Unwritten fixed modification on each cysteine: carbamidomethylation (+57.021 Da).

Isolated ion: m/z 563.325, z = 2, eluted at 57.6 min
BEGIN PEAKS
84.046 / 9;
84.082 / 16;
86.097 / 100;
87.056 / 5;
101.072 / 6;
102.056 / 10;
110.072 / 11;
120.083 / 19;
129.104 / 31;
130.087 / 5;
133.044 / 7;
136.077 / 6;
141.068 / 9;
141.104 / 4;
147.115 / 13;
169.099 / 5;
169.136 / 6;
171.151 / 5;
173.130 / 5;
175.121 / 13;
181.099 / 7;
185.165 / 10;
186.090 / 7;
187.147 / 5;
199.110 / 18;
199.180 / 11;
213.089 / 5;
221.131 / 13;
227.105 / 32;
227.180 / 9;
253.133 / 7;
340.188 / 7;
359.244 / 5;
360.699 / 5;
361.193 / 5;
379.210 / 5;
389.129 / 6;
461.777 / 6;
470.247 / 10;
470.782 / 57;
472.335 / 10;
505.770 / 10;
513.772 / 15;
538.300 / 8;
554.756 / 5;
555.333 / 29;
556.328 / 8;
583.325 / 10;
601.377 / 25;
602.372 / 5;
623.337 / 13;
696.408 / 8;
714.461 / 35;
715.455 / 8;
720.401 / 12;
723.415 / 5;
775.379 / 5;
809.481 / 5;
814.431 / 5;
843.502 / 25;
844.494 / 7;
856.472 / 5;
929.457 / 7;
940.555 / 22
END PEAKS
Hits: {"GGAPEIELALR": "secure"}
Mods: none; Elemental formula: C49H84N14O16; Taxon: Homo sapiens; Neutral mass: 1124.635 Da; Order taken from the database: G1-A3, A9-L10
Fragment matches: 175.121 y1+ | 359.244 y3+ | 472.335 y4+ | 601.377 y5+ | 714.461 y6+ | 843.502 y7+ | 940.555 y8+ | 470.782 y8++ | 186.090 b3+ | 461.777 y8-H2O++ | 87.056 a2+ | 340.188 int PEI | 84.046 Imm-E-H2O | 86.097 Imm-L/I | 102.056 Imm-E

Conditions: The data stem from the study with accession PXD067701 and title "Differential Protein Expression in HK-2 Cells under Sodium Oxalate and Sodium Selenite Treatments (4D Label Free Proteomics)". Sample from Homo sapiens. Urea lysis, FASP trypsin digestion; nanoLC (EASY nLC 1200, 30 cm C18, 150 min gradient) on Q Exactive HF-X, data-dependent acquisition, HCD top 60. Recorded for this sample: strain: HK-2; material: cells; treatment: sodium oxalate. Proteins were proteolysed with trypsin. Fragmented by HCD.